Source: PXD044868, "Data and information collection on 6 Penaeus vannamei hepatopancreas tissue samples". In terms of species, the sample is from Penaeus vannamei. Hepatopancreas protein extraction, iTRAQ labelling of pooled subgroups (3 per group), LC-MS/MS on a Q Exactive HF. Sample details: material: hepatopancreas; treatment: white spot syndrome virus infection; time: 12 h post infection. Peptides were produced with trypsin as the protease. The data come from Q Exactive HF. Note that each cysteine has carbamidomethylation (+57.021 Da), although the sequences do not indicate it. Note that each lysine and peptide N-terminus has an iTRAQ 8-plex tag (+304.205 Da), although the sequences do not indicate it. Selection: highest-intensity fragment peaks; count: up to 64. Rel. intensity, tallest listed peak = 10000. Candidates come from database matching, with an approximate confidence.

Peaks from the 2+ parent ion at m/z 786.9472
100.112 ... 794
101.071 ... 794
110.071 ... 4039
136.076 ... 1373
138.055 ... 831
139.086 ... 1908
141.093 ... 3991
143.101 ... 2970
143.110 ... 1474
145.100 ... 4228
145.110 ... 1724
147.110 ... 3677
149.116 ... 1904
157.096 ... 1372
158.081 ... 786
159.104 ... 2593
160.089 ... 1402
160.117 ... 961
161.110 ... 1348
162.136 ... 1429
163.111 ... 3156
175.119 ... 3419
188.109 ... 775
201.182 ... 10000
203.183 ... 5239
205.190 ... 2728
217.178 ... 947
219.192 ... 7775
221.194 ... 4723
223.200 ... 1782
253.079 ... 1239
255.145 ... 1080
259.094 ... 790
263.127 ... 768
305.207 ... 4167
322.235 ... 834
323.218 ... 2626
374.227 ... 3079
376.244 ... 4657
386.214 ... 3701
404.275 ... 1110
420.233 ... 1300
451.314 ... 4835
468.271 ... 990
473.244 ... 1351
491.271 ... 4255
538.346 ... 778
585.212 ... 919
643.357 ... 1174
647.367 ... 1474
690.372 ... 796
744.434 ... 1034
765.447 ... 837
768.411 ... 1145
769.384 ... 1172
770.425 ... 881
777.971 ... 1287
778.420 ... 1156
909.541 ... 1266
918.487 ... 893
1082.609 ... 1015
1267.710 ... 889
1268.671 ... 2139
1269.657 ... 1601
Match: AN[Deamidated]AQLMTSK [likely]
Measured neutral mass: 1571.880 Da
Assigned peaks: y1 451.314, b1 376.244, b2 491.271, cleaved tag 305.207, precursor-NH3++ 778.420, y7 1082.609, y4 770.425, b4 690.372, Imm-Q 101.071, y2 538.346